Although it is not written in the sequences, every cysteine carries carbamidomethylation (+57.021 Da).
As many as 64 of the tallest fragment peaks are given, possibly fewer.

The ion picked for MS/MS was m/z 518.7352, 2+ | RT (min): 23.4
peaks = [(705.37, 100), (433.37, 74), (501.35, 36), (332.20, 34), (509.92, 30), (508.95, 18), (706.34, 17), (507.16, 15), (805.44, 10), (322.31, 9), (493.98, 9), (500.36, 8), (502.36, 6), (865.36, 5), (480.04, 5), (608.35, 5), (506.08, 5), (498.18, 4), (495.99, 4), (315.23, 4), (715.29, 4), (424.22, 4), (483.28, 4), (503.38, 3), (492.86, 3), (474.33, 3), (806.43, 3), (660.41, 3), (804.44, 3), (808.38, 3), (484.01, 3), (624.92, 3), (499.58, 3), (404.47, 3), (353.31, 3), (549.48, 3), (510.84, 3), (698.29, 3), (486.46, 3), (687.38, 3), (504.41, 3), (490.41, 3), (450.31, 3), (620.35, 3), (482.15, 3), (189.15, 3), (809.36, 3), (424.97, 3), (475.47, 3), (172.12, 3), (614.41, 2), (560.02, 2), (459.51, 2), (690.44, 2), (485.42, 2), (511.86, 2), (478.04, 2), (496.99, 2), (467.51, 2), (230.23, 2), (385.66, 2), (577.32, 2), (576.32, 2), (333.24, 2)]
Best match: GNCPTGQFR, probability 99%
Modifications: only the fixed ones
Chemical formula: C42H65N15O14S
Calculated mass: 1035.4556 Da
Error: +0.2 ppm
Intensity explained: 58%
Cleavages seen: 6 of 8
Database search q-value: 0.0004
Protein's organism: Magallana gigas
Order taken from the database: G1-N2, F8-R9
Explained peaks: 172.12 (b2), 322.31 (y2), 332.20 (b3), 433.37 (y7^2), 450.31 (y3), 507.16 (y4), 509.92 (p-H2O^2), 608.35 (y5), 698.29 (b7-NH3), 705.37 (y6), 706.34 (y6 iso1), 715.29 (b7), 865.36 (y7)

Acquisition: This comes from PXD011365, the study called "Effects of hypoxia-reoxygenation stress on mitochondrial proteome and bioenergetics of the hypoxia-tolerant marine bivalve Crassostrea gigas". The origin of the sample is Magallana gigas. Conditions of this sample: material: gill mitochondria; extract: phosphoprotein-enriched mitochondrial proteins. Digestion protease: trypsin. The peptide ions were fragmented by CID. Fragment masses are of low resolution, good to about 0.5 m/z.